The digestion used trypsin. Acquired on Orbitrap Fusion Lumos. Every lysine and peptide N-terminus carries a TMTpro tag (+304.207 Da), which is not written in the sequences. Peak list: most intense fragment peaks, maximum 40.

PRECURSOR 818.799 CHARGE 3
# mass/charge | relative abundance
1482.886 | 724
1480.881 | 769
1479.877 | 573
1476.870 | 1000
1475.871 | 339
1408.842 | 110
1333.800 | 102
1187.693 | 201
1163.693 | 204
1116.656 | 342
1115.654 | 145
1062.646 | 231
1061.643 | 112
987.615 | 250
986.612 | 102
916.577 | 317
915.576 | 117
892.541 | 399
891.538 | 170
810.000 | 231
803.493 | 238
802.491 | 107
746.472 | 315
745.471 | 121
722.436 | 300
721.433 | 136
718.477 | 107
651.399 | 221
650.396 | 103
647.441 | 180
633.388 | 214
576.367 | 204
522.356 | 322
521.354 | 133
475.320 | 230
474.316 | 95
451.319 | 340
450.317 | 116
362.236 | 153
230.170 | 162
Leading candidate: not identified
Precursor neutral mass: 2453.375 Da